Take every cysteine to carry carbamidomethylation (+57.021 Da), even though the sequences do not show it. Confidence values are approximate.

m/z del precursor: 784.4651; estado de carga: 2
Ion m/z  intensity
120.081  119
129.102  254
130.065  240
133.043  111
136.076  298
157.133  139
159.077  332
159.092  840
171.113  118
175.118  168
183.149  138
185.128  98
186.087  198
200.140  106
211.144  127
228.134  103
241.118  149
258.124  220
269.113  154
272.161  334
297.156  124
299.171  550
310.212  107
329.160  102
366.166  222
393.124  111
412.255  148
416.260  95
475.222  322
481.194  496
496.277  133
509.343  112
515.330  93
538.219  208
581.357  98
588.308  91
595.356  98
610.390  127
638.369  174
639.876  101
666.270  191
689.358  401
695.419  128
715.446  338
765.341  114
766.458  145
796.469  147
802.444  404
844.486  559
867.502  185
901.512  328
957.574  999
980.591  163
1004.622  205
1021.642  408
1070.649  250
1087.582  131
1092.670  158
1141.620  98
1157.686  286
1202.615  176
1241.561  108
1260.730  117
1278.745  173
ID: QGIITKPIVAWAIGT
Match probability: 0.25
Neutral mass: 1566.916 Da
Interpreted peaks: 159.077 (y2-H2O+); 159.092 (Imm-W); 186.087 (b2+); 272.161 (y3-H2O+); 299.171 (b3+); 310.212 (int. PIV); 329.160 (int. AWA); 412.255 (b4+); 496.277 (b5-NH3+); 595.356 (b11-H2O++); 638.369 (int. PIVAWA); 639.876 (b12++); 1004.622 (b10-NH3+); 1021.642 (b10+); 1260.730 (b12-H2O+); 1278.745 (b12+)

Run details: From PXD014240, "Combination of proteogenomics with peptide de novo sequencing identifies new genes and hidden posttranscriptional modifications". Material from Sordaria macrospora was analysed. Recorded for this sample: strain: R19027 (wild type); genotype: wild type; genome: PRJNA391581; material: mycelium; time: 7 days; medium: BMM liquid medium; method: trypsin digestion, pH 8. Proteolysis: trypsin.